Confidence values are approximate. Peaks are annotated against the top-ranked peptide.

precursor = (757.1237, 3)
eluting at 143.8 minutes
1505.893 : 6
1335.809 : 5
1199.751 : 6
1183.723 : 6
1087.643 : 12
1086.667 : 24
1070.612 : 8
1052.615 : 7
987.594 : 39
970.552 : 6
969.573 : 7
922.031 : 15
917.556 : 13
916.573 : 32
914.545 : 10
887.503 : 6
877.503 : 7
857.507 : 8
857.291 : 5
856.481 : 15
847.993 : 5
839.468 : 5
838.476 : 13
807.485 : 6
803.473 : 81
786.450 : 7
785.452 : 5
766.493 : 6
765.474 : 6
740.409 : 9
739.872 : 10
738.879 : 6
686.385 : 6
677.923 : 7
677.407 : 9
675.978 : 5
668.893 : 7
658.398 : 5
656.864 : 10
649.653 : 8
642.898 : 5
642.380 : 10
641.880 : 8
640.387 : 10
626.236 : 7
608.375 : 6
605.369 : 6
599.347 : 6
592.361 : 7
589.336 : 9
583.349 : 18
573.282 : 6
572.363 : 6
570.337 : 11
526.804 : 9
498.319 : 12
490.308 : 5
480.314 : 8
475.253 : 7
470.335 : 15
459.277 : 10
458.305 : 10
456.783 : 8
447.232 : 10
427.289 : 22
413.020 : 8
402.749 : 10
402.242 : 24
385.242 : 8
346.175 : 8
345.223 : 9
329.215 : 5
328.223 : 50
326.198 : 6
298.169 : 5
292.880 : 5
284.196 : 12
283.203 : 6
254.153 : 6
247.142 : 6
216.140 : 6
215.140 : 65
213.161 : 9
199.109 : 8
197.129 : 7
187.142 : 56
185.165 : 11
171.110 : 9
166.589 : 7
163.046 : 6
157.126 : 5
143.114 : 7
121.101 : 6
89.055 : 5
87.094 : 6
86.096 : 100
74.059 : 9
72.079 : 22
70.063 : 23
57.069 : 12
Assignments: 345.223 y3, 458.305 y4, 605.369 y5, 803.473 y7, 402.242 y7²⁺, 916.573 y8, 987.594 y9, 1086.667 y10, 1199.751 y11, 922.031 y18²⁺, 215.140 b2, 328.223 b3, 427.289 b4, 498.319 b5, 765.474 b8, 969.573 b10, 1070.612 b11, 1183.723 b12, 785.452 y7-H2O, 786.450 y7-NH3, 642.380 y12-NH3²⁺, 197.129 b2-H2O, 480.314 b5-H2O, 1052.615 b11-H2O, 1335.809 b14-H2O, 74.059 a1, 187.142 a2, 470.335 a5, 171.110 internal-VA, 185.165 internal-LV-CO, 213.161 internal-LV, 247.142 internal-VF, 284.196 internal-LVA, 346.175 internal-PTF, 385.242 internal-TLVA, 70.063 immonium P, 72.079 immonium V, 86.096 immonium L/I
Peptide: TLLVAPAVFGTLVAIPTFLIGR
Confidence: 99%
Runners-up: -
PTMs: none | Formula: C110H181N25O26 | Share of listed intensity explained: 61% | Cleavages seen: 14 of 21 | From protein: dolichyl-phosphooligosaccharide-protein glycotransferase (stt3, I3R4Y8) | Protein positions: 123-144 | Taxon: Haloferax mediterranei | Precursor neutral mass: 2268.349 Da

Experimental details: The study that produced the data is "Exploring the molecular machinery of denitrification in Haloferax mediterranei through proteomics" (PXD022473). Sample source (organism): Haloferax mediterranei ATCC 33500. Proteins were subjected to digestion with trypsin. Fragmentation used: CID.